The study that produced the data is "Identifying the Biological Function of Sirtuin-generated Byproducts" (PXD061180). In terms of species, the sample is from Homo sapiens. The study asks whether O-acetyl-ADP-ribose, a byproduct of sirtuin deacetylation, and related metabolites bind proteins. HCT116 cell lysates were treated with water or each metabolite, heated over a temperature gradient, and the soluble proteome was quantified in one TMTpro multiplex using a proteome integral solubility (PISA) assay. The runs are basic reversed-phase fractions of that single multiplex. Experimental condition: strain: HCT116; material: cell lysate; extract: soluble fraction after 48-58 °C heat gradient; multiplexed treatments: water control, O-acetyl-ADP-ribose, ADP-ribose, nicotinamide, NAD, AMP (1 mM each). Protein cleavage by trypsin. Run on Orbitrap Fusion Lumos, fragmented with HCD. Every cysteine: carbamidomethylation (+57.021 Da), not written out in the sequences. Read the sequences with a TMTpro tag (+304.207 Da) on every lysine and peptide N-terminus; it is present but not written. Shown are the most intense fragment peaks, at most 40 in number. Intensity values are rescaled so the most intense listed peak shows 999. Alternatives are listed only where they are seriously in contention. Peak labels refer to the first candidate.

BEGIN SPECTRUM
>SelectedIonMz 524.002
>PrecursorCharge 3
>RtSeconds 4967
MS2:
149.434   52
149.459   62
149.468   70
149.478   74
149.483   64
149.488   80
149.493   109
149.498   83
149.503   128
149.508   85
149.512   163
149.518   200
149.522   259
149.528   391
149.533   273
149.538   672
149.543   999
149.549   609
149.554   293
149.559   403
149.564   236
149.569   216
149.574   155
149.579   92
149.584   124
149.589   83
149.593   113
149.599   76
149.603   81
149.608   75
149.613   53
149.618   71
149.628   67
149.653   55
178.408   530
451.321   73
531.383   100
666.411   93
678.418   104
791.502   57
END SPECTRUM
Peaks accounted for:
mz,ion
451.321,y1 +K
666.411,y3 +SQ
531.383,b2 +LL
678.418,b3 +M[Oxidation]
791.502,b4 +I
Best match: LLM[Oxidation]IISQK
How sure: probable
Modified residues: oxidation on M3
Chemical formula: C59[13C]14H130N12[15N]4O18S
Cleavages seen: 5 of 7
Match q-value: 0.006
Measured neutral mass: 1568.984 Da
Order not fixed by the main ion series: L1-L2, S6-Q7